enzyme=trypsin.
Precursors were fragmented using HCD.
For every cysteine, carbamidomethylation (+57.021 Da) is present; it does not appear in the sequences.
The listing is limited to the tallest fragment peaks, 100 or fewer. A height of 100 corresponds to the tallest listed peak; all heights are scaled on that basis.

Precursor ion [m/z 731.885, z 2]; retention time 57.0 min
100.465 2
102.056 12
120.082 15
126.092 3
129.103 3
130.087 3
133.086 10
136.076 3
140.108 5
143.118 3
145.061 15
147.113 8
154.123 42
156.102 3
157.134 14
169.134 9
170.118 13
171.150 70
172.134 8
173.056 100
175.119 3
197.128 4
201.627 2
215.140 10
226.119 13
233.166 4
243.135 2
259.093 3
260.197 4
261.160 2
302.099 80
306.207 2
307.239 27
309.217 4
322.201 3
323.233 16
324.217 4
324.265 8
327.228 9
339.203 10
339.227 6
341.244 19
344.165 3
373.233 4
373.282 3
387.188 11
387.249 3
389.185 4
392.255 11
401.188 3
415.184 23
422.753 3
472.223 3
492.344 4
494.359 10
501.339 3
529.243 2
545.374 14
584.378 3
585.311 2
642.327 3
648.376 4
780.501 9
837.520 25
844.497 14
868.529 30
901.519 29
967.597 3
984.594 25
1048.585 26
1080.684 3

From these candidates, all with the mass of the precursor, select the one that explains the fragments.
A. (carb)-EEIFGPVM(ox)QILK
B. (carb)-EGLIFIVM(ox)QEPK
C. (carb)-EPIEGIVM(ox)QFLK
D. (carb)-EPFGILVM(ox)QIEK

Candidate A, (carb)-EEIFGPVM(ox)QILK.

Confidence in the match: highly likely
Explained peaks:
mz,ion
173.056,b1
302.099,b2
901.519,y8
1048.585,y9
837.520,y8-CH4SO
984.594,y9-CH4SO
415.184,b3
145.061,a1
120.082,F immonium
844.497,y7
102.056,E immonium
387.188,a3
780.501,y7-CH4SO
147.113,y1
260.197,y2
648.376,y5
389.185,int M(ox)QI
472.223,int PVM(ox)Q
501.339,y4
373.282,y3
584.378,y5-CH4SO
422.753,y7++
130.087,y1-NH3
344.165,int PVM(ox)
401.188,int GPVM(ox)
129.103,y1-H2O
585.311,int PVM(ox)QI